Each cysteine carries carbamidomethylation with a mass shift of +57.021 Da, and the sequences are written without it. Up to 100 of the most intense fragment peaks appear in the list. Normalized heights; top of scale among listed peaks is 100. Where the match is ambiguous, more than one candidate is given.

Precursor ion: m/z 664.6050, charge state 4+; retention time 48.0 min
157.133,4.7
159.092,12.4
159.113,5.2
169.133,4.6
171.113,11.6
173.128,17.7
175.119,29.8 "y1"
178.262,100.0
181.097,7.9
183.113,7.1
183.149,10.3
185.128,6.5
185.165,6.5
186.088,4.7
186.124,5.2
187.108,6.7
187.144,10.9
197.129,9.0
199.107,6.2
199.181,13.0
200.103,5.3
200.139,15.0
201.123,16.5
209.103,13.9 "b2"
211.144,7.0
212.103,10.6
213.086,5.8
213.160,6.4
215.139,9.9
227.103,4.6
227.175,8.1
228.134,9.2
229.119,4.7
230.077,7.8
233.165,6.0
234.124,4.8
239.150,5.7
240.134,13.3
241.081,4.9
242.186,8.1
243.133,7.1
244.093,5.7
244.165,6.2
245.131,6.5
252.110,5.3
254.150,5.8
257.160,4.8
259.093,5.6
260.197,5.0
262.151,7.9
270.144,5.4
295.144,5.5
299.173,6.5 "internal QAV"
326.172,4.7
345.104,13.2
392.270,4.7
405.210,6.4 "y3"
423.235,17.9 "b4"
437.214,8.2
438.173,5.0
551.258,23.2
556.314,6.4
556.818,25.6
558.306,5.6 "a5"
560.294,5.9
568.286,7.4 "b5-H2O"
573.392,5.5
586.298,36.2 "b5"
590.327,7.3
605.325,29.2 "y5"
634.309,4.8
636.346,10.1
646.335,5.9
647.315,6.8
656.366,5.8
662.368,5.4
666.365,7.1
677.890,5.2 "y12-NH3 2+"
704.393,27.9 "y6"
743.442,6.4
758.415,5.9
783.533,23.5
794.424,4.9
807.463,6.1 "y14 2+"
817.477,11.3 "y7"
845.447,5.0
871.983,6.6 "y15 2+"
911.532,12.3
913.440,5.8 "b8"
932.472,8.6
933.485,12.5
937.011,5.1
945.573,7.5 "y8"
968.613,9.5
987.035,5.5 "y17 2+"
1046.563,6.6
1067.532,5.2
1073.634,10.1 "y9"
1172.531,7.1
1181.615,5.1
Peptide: HATIYPTEEELQAVQKIVSITER - 99%
Formula: C117H191N31O39
Calculated monoisotopic mass: 2654.3915 Da
Error: -0.2 ppm
Share of listed intensity explained: 24%
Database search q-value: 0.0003
From protein: Zinc finger RNA-binding protein (ZFR, Q96KR1)
Position in protein: 731-753
Species: Homo sapiens
Observed mass: 2654.391 Da
Order taken from the database: H1-A2, T3-I4, T7-E8, E10-V14, S19-I20, T21-E22

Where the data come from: The biological material was derived from Homo sapiens. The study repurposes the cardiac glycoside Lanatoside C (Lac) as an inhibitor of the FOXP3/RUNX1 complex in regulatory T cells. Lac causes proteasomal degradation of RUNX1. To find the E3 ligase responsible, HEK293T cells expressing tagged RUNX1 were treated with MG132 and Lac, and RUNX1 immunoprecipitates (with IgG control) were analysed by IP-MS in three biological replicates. 293T-RUNX1-Clu-Myc cells pretreated with MG132 (5 µM, 1 h), then Lac for 6 h; anti-RUNX1 or IgG immunoprecipitation, SDS-PAGE with silver staining, gel strips cut into 2 mm slices, in-gel digestion; Orbitrap Fusion Lumos LC-MS/MS. The sample: strain: HEK293T expressing RUNX1-Clu-Myc; genotype: overexpression of RUNX1-Clu-Myc; treatment: MG132 then Lanatoside C; dose: MG132 5 µM; time: MG132 1 h, then Lanatoside C 6 h. The digest was prepared with trypsin. Recorded with HCD fragmentation (instrument: Orbitrap Fusion Lumos).